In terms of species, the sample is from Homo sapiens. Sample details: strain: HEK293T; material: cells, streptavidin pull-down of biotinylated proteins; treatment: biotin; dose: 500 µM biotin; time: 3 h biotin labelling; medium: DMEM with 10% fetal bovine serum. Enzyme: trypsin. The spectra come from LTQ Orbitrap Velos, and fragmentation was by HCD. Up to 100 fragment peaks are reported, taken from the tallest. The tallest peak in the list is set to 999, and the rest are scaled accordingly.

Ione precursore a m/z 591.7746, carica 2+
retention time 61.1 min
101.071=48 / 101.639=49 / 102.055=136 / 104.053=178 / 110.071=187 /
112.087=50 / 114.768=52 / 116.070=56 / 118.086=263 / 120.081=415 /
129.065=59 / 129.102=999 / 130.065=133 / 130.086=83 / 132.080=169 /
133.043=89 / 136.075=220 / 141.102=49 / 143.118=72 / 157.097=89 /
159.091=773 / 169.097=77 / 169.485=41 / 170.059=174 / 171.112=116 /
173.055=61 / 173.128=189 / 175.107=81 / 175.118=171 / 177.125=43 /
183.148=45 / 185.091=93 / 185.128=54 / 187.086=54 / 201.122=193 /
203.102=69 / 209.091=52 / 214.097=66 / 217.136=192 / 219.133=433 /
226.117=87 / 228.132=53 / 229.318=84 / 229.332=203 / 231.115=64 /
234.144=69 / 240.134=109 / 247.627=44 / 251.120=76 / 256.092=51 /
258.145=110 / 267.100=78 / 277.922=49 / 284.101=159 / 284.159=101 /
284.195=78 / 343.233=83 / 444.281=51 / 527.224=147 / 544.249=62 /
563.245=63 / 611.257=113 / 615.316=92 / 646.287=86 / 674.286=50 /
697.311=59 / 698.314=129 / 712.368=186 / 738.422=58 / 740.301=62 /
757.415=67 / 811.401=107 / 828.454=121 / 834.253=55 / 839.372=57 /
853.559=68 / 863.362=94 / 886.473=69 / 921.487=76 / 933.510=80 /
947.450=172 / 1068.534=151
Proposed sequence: WNKDFGDTTV
Confidence: 0.90
Elemental formula: C53H75N13O18
Share of listed intensity explained: 26%
Bond coverage: 4 of 9
From protein: Spastin (SPAST, Q9UBP0)
Protein positions: 607-616
Protein's organism: Homo sapiens
Order taken from the database: W1-D4, F5-D7
Peak identities:
mz,ion
118.086,y1
120.081,Imm-F
159.091,Imm-W
201.122,y2-H2O
219.133,y2
284.101,b2-NH3
527.224,b4-NH3
544.249,b4
674.286,b5-NH3
863.362,b7